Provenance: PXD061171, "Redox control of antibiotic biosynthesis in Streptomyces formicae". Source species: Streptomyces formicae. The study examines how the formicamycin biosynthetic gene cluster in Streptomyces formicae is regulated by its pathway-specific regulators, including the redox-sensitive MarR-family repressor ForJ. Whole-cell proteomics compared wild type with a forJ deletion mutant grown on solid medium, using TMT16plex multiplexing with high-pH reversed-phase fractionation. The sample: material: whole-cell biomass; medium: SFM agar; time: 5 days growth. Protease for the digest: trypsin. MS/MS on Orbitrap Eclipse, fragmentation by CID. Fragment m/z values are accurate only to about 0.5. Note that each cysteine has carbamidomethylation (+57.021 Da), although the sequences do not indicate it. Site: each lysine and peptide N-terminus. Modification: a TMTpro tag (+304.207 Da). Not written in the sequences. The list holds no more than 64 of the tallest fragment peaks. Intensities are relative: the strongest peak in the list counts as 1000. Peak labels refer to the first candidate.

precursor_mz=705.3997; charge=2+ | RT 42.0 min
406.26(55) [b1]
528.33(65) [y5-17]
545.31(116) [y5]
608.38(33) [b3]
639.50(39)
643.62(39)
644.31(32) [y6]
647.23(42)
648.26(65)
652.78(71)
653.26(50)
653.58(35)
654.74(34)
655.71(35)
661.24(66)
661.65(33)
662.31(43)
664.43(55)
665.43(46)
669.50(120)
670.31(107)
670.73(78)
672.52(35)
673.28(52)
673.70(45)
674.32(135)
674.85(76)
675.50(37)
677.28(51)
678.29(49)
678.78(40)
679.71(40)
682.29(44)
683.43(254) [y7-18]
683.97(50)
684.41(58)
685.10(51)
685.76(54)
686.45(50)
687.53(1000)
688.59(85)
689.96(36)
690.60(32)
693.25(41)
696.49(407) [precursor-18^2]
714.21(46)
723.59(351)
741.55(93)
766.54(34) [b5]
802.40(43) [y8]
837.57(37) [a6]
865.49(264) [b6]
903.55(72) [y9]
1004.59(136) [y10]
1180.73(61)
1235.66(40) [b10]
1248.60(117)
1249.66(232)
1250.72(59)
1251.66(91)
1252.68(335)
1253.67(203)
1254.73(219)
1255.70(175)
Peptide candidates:
- TTTTGVPTATR - 0.99
Modifications: only the fixed ones | Intensity explained: 24% | Backbone bonds with an ion: 6 of 10 | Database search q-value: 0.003 | Protein: Periplasmic aromatic aldehyde oxidoreductase, molybdenum binding subunit YagR (KY5_0465c, A0A291Q1S9) | Residues: 2-12 | Order taken from the database: T4-G5, P7-T10